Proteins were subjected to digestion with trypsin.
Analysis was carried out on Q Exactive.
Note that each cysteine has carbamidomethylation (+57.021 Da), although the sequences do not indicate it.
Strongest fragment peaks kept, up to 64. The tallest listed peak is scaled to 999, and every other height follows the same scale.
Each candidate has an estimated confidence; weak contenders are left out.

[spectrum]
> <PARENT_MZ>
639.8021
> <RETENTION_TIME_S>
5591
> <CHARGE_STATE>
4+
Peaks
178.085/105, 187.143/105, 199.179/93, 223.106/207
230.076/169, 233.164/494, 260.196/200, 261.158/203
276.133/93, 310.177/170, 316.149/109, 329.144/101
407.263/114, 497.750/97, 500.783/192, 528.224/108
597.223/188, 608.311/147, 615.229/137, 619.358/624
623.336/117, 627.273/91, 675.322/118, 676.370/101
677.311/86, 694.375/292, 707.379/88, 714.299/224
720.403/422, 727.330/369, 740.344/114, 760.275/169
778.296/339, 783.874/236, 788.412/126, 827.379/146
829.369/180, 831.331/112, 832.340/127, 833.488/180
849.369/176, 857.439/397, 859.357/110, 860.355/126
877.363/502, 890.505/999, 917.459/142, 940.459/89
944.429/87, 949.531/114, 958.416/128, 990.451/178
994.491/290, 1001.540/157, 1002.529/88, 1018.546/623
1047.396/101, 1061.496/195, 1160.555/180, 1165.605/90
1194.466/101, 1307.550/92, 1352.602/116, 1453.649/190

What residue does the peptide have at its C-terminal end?
That is lysine (K).

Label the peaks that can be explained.
ion	m/z
y2 +LK	260.196
y3 +F	407.263
y5 +SE	623.336
y6 +A	694.375
y7 +Y	857.439
y8 +H	994.491
y8²⁺	497.750
y11 +DNE	1352.602
y12 +T	1453.649
y12²⁺	727.330
y13²⁺ +I	783.874
b7	778.296
b8 +V	877.363
b9 +I	990.451
b8-H2O	859.357
b17-H2O²⁺	958.416
a2	223.106
a8	849.369
int(TDV)	316.149

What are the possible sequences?
YSSSHTDVIITDNEHYASEFLK
Estimated confidence: secure
Other possibilities: none found

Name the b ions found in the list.
b7, b8 and b9.

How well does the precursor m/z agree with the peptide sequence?
The calculated value is m/z 639.8027, and the resulting error is -0.9 ppm.

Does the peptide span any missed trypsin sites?
Zero missed sites.

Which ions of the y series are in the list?
y2, y3, y5, y6, y7, y8, y11, y12 and y13.